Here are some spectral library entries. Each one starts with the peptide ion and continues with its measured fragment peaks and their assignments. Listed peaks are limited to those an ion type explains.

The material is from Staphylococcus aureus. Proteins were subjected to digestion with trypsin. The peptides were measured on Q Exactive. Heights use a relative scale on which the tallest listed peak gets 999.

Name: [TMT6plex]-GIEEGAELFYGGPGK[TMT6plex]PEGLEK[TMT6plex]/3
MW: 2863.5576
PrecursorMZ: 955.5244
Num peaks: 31
120.08 129 F immonium
136.08 101 Y immonium
230.17 999 intact tag
287.19 164 b1
372.28 134 a2
376.28 372 y1
400.28 174 b2
505.32 130 y2
529.32 226 b3
629.89 68 y7++
658.36 212 b4
675.42 307 y4
715.38 141 b5
786.42 219 b6
887.47 77 a7
915.46 559 b7
949.52 65 precursor-H2O+++
1028.54 390 b8
1175.61 280 b9
1338.68 134 b10
1395.70 90 b11
1412.85 343 y9
1452.72 105 b12
1469.87 220 y10
1526.89 328 y11
1689.96 198 y12
1837.02 113 y13
1936.05 199 a15
1950.11 73 y14
1964.05 407 b15
2207.21 65 y17
Assignment confidence: 0.98

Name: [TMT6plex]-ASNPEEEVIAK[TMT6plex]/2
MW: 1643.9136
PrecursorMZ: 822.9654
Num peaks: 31
230.17 999 intact tag
273.21 254 a1
301.21 469 b1
356.15 75 int PEE
360.24 95 a2
376.28 631 y1
388.24 426 b2
447.31 764 y2
474.29 281 a3
484.27 88 b3-H2O
485.19 131 int PEEE
502.28 919 b3
560.40 532 y3
584.26 112 int PEEEV
659.46 303 y4
700.38 82 a5
728.38 280 b5
788.51 255 y5
829.42 75 a6
857.42 321 b6
917.55 255 y6
958.47 110 a7
986.46 656 b7
1046.59 86 y7
1057.54 87 a8
1085.53 596 b8
1143.65 780 y8
1198.62 392 b9
1257.69 122 y9
1269.65 211 b10
1344.72 222 y10
Assignment confidence: 0.99

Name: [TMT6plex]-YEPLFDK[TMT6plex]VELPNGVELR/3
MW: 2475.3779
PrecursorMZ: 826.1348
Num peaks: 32
158.09 135 y1-NH3
175.12 590 y1
230.17 999 intact tag
269.12 108 int PNG
271.18 103 y2-NH3
288.20 800 y2
365.24 207 a1
393.23 432 b1
494.28 293 a2
522.28 980 b2
619.33 83 b3
732.41 151 b4
767.40 83 y7-NH3
784.43 593 y7
879.48 88 b5
897.51 352 y8
994.51 467 b6
1026.56 247 y9
1351.77 250 b7
1422.84 110 a8
1450.83 213 b8
1482.88 886 y11
1551.88 108 a9
1579.88 616 b9
1597.91 98 y12
1664.96 86 a10
1692.96 369 b10
1744.98 95 y13
1955.11 446 y15
1961.08 153 b13
2084.16 88 y16
2189.19 123 b15
Assignment confidence: 0.99

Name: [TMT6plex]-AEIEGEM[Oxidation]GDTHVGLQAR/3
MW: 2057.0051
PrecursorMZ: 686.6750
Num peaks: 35
102.06 161 E immonium
110.07 738 H immonium
158.09 54 y1-NH3
175.12 189 y1
187.07 60 int EG
209.14 81 int HV-CO
211.12 60 int TH-CO
230.17 108 intact tag
237.13 64 int HV
239.11 146 int TH
246.16 60 y2
301.21 101 b1
374.21 85 y3
402.25 49 a2
430.25 312 b2
515.34 72 a3
543.33 267 b3
544.32 999 y5
643.39 759 y6
665.34 71 precursor-CH4SO+++
672.38 340 b4
729.40 253 b5
780.45 394 y7
830.45 136 a6
858.44 351 b6
881.49 241 y8
941.48 55 b7-CH4SO
996.52 58 y9
1053.54 106 y10
1113.53 230 b9-CH4SO
1136.58 85 y11-CH4SO
1177.52 61 b9
1214.57 109 b10-CH4SO
1278.57 49 b10
1351.63 62 b11-CH4SO
Assignment confidence: 0.99